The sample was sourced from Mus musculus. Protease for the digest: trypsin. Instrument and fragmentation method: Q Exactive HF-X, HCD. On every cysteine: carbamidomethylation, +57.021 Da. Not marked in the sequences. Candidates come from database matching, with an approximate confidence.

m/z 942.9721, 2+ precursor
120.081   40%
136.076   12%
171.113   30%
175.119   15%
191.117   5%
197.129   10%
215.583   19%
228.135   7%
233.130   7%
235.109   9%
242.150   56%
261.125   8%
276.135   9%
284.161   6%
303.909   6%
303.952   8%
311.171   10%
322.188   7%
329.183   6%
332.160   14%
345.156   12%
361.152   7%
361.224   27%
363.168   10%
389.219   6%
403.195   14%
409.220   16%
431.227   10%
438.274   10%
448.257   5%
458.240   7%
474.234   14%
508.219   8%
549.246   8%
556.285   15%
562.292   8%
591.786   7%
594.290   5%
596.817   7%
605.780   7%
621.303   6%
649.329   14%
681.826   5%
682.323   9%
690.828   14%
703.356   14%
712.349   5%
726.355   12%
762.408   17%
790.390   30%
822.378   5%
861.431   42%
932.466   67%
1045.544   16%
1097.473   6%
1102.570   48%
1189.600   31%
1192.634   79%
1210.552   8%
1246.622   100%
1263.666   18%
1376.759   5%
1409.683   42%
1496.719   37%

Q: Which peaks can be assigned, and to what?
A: immonium F (120.081), immonium Y (136.076), b2 (171.113), y1 (175.119), internal FS (235.109), b3 (242.150), internal GAF (276.135), y2 (322.188), internal SGLA (329.183), a4 (361.224), internal GAFS (363.168), b4 (389.219), y3 (409.220), b5-H2O (458.240), y4 (556.285), b6-H2O (621.303), y5 (703.356), y6 (790.390), b9-H2O (822.378), y7 (861.431), y8 (932.466), y9 (1045.544), y10 (1102.570), y11 (1189.600), y12 (1246.622), y13 (1409.683), y14 (1496.719)

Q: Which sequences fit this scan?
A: IGAFSYGSGLAASFFSFR [0.99]
Likely interfering peptide: NLNPHSTMDSILGALAPYAVLSSSNVR (3+), giving b2 (228.135), y5 (562.292), y6 (649.329), y7 (762.408), b10 (1097.473), y11 (1192.634), b11 (1210.552), y12 (1263.666), y13 (1376.759)